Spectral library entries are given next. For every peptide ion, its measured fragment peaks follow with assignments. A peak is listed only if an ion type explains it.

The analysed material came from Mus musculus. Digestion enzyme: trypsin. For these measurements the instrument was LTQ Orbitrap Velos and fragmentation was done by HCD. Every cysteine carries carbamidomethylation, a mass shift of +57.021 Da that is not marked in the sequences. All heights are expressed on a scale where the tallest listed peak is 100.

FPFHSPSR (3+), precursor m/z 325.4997
70.066 28 Imm-P
110.071 27 Imm-H
112.087 1 Imm-R-NH3
120.081 100 Imm-F
157.099 1 SP-CO internal
158.092 2 y1-NH3
175.119 10 y1
180.105 3 y3 2+
185.092 2 SP internal
217.133 12 a2
225.098 5 HS internal
227.116 1 b2-H2O
245.127 3 b2
257.139 3 FH-CO internal
262.150 4 y2
283.145 10 y5-H2O 2+
285.134 8 FH internal
292.151 8 y5 2+
341.194 2 y3-H2O
342.179 3 y3-NH3
356.679 3 y6-H2O 2+
359.203 14 y3
365.684 1 y6 2+
372.169 1 FHS internal
428.227 3 y4-H2O
446.236 18 y4
565.287 3 y5-H2O
583.294 8 y5
730.367 2 y6
ID confidence: confident, 99%